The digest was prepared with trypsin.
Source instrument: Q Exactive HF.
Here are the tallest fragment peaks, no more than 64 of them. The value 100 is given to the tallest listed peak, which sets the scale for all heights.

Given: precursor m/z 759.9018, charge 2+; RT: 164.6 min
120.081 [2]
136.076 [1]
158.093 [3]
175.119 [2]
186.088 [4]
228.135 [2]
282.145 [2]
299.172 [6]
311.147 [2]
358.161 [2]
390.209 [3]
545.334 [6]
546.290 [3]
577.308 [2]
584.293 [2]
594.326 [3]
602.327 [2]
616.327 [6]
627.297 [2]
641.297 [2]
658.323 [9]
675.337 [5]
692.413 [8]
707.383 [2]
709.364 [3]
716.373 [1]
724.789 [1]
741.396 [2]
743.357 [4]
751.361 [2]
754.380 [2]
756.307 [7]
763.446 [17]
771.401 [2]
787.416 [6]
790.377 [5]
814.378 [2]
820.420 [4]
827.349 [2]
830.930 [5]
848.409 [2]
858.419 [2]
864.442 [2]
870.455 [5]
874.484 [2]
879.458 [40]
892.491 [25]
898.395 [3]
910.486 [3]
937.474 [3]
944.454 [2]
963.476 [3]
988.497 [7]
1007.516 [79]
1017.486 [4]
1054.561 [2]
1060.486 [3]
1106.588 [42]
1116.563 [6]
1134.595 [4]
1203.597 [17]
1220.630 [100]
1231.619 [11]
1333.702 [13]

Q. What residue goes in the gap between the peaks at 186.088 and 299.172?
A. The step is 113.084; leucine or isoleucine (L/I) has residue mass 113.084 and matches it.

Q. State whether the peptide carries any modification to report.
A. None.

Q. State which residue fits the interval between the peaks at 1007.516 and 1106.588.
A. That is a gap of 99.072, so it matches valine (V) (residue mass 99.068).

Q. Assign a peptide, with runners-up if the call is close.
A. NAINVDEAFTVVAR
Probability correct: 0.99

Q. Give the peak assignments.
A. immonium F 120.081, a2 158.093, y1 175.119, b2 186.088, int(IN) 228.135, b3-NH3 282.145, b3 299.172, y6 692.413, y7 763.446, y8-H2O 874.484, y8 892.491, y9 1007.516, y10 1106.588, y11-NH3 1203.597, y11 1220.630, y12 1333.702

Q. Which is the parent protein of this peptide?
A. Rab1 protein (BN1205_076430, A0A125YFT6, Toxoplasma gondii), residues 158 to 171.